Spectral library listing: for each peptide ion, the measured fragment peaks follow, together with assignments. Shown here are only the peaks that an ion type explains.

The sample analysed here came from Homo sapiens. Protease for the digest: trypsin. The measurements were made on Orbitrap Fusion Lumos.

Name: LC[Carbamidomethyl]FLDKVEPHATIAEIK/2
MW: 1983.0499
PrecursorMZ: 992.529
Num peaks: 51
235.118 15 internal PH
244.129 9 internal DK
246.126 12 a2
260.196 29 y2
274.121 100 b2
280.110 10 internal C[Carbamidomethyl]F-28
308.105 13 internal C[Carbamidomethyl]F
371.227 9 y3-18
376.185 8 internal FLD
389.238 10 y3
407.201 8 internal PHAT
421.189 80 b3
460.275 32 y4
506.279 10 a4
520.284 9 internal PHATI
534.274 13 b4
591.321 10 internal PHATIA
620.312 11 b10(2+)
649.304 24 b5
655.831 13 b11(2+)
674.406 20 y6
697.348 14 b12-18(2+)
697.850 18 b12-18(2+) iso1
706.353 26 b12(2+)
745.440 18 y7
777.395 12 b6
798.413 17 b14(2+)
798.916 20 b14(2+) iso1
855.972 9 y15(2+)
858.458 16 b7-18
862.935 31 b15(2+)
863.436 41 b15(2+) iso1
876.464 38 b7
882.499 13 y8
919.476 8 b16(2+)
979.554 96 y9
983.521 9 prec-18(2+)
984.024 13 prec-17(2+)
1005.503 47 b8
1090.587 12 y10-18
1108.595 43 y10
1207.664 42 y11
1310.652 9 b11
1335.760 28 y12
1450.783 30 y13
1451.780 42 y13 iso1
1563.863 12 y14
1564.866 16 y14 iso1
1710.947 10 y15
1724.865 9 b15
1725.873 11 b15 iso1
ID confidence: 99%